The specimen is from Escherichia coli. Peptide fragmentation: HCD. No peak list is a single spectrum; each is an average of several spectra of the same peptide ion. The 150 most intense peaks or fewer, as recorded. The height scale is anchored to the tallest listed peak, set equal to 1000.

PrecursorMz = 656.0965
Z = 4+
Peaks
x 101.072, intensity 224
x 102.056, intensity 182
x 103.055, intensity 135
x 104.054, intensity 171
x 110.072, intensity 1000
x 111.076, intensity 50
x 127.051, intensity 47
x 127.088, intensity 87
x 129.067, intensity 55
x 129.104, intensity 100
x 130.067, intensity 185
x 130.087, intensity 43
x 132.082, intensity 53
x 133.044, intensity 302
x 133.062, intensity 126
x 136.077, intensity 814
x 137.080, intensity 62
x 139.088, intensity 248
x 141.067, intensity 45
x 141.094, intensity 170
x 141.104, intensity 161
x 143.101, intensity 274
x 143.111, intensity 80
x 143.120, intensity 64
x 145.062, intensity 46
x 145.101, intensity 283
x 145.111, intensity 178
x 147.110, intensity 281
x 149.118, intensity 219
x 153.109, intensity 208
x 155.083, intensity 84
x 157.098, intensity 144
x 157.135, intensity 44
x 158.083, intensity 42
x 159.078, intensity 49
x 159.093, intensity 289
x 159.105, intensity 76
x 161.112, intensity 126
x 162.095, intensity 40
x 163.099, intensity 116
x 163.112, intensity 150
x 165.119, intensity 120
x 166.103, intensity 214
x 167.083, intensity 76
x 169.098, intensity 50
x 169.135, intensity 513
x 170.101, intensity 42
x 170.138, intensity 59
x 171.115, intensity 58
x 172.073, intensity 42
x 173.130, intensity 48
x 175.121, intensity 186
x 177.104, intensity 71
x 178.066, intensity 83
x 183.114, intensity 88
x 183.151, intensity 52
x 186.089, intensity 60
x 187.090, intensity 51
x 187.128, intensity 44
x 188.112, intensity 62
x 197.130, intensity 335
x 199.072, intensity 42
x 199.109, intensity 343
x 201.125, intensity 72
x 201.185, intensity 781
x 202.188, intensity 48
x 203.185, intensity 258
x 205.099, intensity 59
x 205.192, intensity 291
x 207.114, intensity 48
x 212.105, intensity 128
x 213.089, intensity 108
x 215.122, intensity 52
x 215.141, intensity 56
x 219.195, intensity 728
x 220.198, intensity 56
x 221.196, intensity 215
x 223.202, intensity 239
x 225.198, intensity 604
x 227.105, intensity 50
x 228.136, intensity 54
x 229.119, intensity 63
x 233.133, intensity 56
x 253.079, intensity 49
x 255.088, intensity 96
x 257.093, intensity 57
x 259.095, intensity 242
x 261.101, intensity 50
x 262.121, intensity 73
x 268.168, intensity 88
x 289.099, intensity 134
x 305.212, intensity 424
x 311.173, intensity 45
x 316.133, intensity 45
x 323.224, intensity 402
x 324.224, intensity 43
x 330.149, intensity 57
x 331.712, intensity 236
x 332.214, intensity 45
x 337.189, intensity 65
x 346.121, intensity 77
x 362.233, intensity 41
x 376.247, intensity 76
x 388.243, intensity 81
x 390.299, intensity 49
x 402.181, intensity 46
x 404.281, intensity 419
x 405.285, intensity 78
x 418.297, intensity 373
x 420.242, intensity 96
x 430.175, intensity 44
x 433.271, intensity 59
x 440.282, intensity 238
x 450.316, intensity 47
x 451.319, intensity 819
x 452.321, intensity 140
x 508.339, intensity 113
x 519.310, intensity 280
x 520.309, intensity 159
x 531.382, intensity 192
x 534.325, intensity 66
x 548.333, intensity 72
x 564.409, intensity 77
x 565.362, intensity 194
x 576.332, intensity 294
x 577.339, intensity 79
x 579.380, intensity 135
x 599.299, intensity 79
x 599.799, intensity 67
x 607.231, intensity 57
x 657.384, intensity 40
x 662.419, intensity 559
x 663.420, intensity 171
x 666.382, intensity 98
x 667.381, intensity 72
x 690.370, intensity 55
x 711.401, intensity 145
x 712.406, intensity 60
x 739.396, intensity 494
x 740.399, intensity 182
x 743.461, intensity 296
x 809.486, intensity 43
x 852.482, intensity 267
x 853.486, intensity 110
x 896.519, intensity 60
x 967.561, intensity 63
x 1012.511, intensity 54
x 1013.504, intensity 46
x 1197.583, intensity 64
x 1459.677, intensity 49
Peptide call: (+304.21)-VN(+0.98)GYIC(+57.02)QGFNPVASFPNK(+304.21)
Reliability: 99%
Modifications: an iTRAQ 8-plex tag on the N-terminus, deamidation on N2, carbamidomethylation on C6 and an iTRAQ 8-plex tag on K18 | Chemical formula: C105[13C]14H181N29[15N]2O33S | Calculated monoisotopic mass: 2620.3569 Da | Share of listed intensity explained: 31% | Backbone bonds with an ion: 13 of 17 | Residues the ladder does not order: Q7-G8, F9-V12
Assignments:
101.072,imm(Q)
133.044,imm(C(cam))
136.077,imm(Y)
137.080,imm(Y) 13C
268.168,internal PVA
305.212,cleaved tag
311.173,internal NPV
331.712,y3^2
332.214,y3^2 13C
346.121,internal C(+57.02)QG
402.181,internal IC(+57.02)Q
404.281,b1
405.285,b1 13C
451.319,y1
452.321,y1 13C
519.310,b2
520.309,b2 13C
548.333,a3
565.362,y2
576.332,b3
577.339,b3 13C
662.419,y3
663.420,y3 13C
711.401,a4
712.406,a4 13C
739.396,b4
740.399,b4 13C
809.486,y4
852.482,b5
853.486,b5 13C
896.519,y5
967.561,y6
1012.511,b6
1013.504,b6 13C
1197.583,b8